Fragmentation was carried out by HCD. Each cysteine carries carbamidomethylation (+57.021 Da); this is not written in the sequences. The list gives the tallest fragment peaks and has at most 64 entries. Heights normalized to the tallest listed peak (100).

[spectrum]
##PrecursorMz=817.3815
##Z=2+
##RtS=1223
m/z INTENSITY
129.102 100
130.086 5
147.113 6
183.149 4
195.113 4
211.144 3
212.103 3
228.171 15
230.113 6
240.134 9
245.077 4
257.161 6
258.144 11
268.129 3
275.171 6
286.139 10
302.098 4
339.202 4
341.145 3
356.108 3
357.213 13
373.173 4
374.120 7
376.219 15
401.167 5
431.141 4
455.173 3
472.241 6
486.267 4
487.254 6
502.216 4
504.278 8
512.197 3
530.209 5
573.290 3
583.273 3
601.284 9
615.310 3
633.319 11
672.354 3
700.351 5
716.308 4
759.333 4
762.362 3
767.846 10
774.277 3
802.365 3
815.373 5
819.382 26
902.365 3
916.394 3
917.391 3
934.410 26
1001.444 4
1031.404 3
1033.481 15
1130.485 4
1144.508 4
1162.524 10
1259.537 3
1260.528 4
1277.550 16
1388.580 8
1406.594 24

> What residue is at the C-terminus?
It is lysine (K).

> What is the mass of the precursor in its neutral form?
From (m/z − 1.00728) × 2 we get 1632.748 Da.

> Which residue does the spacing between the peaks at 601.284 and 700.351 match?
That is a gap of 99.067, so it matches valine (V) (residue mass 99.068).

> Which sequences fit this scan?
* VKEDEVDGEEQTQK - almost certain, 99%

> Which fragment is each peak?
{"129.10": "y1-H2O", "130.09": "y1-NH3", "147.11": "y1", "211.14": "b2-NH3", "212.10": "internal QT-H2O", "228.17": "b2", "230.11": "internal QT", "245.08": "internal ED", "257.16": "y2-H2O", "258.14": "y2-NH3", "275.17": "y2", "302.10": "internal DGE", "339.20": "b3-H2O", "356.11": "internal EDE-H2O", "357.21": "b3", "373.17": "internal KED", "374.12": "internal EDE", "376.22": "y3", "401.17": "internal EVDG", "431.14": "internal DGEE", "472.24": "b4", "486.27": "y4-H2O", "487.25": "y4-NH3", "502.22": "internal KEDE", "504.28": "y4", "573.29": "a5", "583.27": "b5-H2O", "601.28": "b5", "615.31": "y5-H2O", "633.32": "y5", "672.35": "a6", "700.35": "b6", "759.33": "y13-NH3^2", "762.36": "y6", "767.85": "y13^2", "802.37": "y7-NH3", "815.37": "b7", "819.38": "y7", "916.39": "y8-H2O", "917.39": "y8-NH3", "934.41": "y8", "1001.44": "b9", "1033.48": "y9", "1130.49": "b10", "1144.51": "y10-H2O", "1162.52": "y10", "1259.54": "y11-H2O", "1260.53": "y11-NH3", "1277.55": "y11", "1388.58": "y12-H2O", "1406.59": "y12"}